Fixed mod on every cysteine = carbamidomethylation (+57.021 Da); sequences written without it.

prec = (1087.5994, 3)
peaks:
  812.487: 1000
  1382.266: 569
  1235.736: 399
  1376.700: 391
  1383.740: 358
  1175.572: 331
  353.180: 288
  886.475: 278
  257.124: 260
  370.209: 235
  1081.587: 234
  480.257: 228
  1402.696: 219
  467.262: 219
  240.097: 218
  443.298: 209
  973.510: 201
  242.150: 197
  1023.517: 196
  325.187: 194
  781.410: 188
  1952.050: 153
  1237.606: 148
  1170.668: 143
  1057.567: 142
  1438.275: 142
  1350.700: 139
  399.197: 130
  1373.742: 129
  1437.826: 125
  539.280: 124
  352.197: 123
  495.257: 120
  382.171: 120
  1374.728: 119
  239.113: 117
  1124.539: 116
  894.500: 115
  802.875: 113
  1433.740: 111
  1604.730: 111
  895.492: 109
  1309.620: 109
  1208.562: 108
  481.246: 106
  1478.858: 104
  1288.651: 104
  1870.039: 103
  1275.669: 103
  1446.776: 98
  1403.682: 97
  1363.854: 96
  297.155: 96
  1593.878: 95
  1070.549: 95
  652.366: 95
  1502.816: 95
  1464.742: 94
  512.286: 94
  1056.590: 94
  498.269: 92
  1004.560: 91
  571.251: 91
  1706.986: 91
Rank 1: QQIQPAQELIELYIDDKPVQVPPGTTVLK (90%)
Chemical formula: C148H242N36O46
Calculated monoisotopic mass: 3259.7704 Da
Matched intensity: 52%
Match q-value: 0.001
Peptide ends: one end was not made by the enzyme
Order not fixed by the main ion series: P5-I10, E11-L12, P18-V21, P22-G24, T25-K29
Assigned peaks: 812.487 = y8; 1235.736 = y12; 1363.854 = y13; 1478.858 = y14; 1593.878 = y15; 1706.986 = y16; 1870.039 = y17; 1056.590 = y19^2+; 1382.266 = y25^2+; 1502.816 = y27^2+; 257.124 = b2; 370.209 = b3; 498.269 = b4; 1350.700 = b24^2+; 239.113 = b2-H2O; 240.097 = b2-NH3; 352.197 = b3-H2O; 353.180 = b3-NH3; 480.257 = b4-H2O; 481.246 = b4-NH3; 1373.742 = b12-H2O; 1374.728 = b12-NH3; 1081.587 = parent-H2O^3+; 242.150 = internal QI; 297.155 = internal QPA; 325.187 = internal PVQ; 467.262 = internal QIQP; 539.280 = internal PAQEL; 652.366 = internal PAQELI

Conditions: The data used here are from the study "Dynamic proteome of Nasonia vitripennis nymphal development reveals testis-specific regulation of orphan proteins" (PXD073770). The sample comes from Nasonia vitripennis. The protease here was trypsin. Data were collected on Q Exactive HF.